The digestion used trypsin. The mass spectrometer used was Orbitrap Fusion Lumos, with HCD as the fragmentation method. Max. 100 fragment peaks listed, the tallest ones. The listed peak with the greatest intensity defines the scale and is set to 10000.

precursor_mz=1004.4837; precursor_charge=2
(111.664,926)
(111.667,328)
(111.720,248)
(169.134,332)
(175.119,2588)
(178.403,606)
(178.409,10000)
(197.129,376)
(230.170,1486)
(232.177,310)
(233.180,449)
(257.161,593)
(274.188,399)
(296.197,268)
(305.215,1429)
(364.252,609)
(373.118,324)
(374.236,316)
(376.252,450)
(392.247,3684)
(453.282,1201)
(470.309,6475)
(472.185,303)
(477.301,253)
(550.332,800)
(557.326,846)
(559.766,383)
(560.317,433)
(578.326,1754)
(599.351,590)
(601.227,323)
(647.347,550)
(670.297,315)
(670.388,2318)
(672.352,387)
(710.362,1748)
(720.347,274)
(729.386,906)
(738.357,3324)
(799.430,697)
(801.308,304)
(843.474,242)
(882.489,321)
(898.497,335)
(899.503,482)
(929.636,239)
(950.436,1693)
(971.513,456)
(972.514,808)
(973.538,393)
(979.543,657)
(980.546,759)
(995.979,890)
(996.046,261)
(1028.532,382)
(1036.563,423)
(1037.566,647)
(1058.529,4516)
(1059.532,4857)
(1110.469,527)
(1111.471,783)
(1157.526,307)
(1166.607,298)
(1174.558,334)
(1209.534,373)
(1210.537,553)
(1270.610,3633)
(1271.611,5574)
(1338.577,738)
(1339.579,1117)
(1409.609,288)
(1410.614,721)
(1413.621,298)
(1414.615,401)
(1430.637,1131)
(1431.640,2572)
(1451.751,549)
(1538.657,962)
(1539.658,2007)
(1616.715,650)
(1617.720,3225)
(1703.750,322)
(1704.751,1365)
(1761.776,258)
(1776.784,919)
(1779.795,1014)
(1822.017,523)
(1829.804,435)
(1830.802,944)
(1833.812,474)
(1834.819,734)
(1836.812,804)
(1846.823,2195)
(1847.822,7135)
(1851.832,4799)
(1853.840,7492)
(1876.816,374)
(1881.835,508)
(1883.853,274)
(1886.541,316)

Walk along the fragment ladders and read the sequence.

The neutral mass calculated from the precursor m/z 1004.4837 and charge 2+ is 2006.953 Da.

y ladder (C-terminus first), start = water + proton (19.018):
y1 175.119: +156.101 = R
y2 274.188: +99.069 = V
y4 470.309: +196.121 = tentatively P + V, order unknown
y5 599.351: +129.042 = E
y6 670.388: +71.037 = A
y7 799.430: +129.042 = tentatively E
y8 898.497: +99.067 = V
y9 1058.529: +160.032 = C(+57.02)
y11 1270.610: +212.081 = tentatively D + P, order unknown
y12 1430.637: +160.027 = C(+57.02)
y13 1616.715: +186.078 = W
What remains between the final y ion and the whole peptide (MH+)? 391.25 = S with the terminal +304.21

In the b series, reading runs from the N-terminus and begins at a proton (1.007):
b1 392.247: +391.240 = S with the terminal +304.21
b2 578.326: +186.079 = W
b3 738.357: +160.031 = C(+57.02)
b5 950.436: +212.079 = tentatively D + P, order unknown
b6 1110.469: +160.033 = C(+57.02)
b7 1209.534: +99.065 = V
b8 1338.577: +129.043 = tentatively E
b9 1409.609: +71.032 = A
b10 1538.657: +129.048 = E

Sequence with mass gaps: [+304.2071]-SWC[+57.0215]{212.079}C[+57.0215]V{129.043}AE{196.121}VR.

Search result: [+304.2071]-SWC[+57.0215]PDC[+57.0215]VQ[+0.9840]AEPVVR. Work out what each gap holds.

212.079 = PD (calculated 212.080)
129.043 = Q[+0.9840] (calculated 129.043)
196.121 = PV (calculated 196.121)
Total: 2006.951 Da calculated, 2006.953 Da from the precursor.

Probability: 99%
Annotation:
175.119 y1
257.161 y2-17
274.188 y2
296.197 int. PVV
305.215 tag ion
364.252 a1
373.118 int. C[+57.0215]PD
392.247 b1
453.282 y4-17
470.309 y4
472.185 int. PDC[+57.0215]V
550.332 a2
560.317 b2-18
578.326 b2
599.351 y5
601.227 int. PDC[+57.0215]VQ[+0.9840]
670.388 y6
710.362 a3
720.347 b3-18
738.357 b3
799.430 y7
898.497 y8
950.436 b5
1058.529 y9
1059.532 y9 13C
1110.469 b6
1209.534 b7
1210.537 b7 13C
1270.610 y11
1271.611 y11 13C
1338.577 b8
1339.579 b8 13C
1409.609 b9
1413.621 y12-17
1414.615 y12-17 13C
1430.637 y12
1538.657 b10
1616.715 y13